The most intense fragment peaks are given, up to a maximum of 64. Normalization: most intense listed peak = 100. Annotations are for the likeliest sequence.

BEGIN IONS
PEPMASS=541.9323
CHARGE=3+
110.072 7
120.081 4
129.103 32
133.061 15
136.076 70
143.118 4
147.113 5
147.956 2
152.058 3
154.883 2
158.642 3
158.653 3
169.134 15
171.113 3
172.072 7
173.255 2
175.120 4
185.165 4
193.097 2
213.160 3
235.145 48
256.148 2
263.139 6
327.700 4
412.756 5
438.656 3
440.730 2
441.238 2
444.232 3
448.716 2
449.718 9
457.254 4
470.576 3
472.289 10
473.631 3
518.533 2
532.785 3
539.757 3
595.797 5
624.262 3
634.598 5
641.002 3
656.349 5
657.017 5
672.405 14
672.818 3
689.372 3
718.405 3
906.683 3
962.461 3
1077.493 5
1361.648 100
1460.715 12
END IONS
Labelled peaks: y1 147.113; y6 718.405; y8 962.461; y9 1077.493; y10++ 595.797; y12 1361.648; y13 1460.715; b2 263.139; y1-H2O 129.103; y12-NH3++ 672.818; a2 235.145; GN internal 172.072; immonium Y 136.076
Candidates, best first:
* YVGNIDEDGVC[Carbamidomethyl]RVK | 0.99
Modified residues: carbamidomethylation on C11; Chemical formula: C68H110N20O24S; Precursor mass error: +1.7 ppm; Share of listed intensity explained: 63%; Protein's organism: Escherichia coli; Stretches of unproven order: G3-N4, E7-D8, G9-V13

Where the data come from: Source species: Escherichia coli. The sample: strain: chi1488 (minicell-producing); material: minicells (cell poles); extract: anti-GFP pull-down of MS2-GFP-bound RNA, on-bead tryptic digest. The digest was prepared with trypsin. MS instrument: Q Exactive Plus. Fragment m/z values are singly charged equivalents where a charge could be assigned, and as recorded otherwise.